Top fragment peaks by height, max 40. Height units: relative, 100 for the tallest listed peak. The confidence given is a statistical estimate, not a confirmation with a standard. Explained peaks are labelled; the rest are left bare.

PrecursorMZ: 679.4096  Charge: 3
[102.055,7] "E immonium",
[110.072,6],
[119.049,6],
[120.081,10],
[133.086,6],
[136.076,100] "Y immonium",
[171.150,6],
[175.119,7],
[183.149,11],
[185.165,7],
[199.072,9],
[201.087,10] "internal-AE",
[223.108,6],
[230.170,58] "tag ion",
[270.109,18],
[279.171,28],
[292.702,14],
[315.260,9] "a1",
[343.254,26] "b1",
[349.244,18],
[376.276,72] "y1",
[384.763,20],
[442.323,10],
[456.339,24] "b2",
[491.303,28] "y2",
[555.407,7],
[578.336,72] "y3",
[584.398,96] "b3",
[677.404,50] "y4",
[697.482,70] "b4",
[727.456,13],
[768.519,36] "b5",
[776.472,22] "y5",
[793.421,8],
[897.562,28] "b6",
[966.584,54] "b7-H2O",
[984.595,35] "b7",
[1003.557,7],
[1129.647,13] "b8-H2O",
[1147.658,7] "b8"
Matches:
* [+229.1629]-ILQIAESYLVVSDK[+229.1629], probability 99%
PTMs: a TMT 6/10/11-plex tag on the N-terminus and a TMT 6/10/11-plex tag on K14 | Chemical formula: C88[13C]8H160N18[15N]2O27 | Backbone bonds with an ion: 13 of 13 | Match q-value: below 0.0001 | Protein: Tubulin-specific chaperone D (Tbcd, Q8BYA0) | Position in protein: 189-202 | Species: Mus musculus

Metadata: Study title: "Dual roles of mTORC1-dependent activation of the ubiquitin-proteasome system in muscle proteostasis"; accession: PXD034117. Sample species: Mus musculus. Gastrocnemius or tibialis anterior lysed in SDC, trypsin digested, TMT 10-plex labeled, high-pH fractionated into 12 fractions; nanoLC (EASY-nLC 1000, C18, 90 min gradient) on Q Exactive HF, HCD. Sample conditions: material: skeletal muscle. Digestion protease: trypsin. The peptides were measured on Q Exactive HF.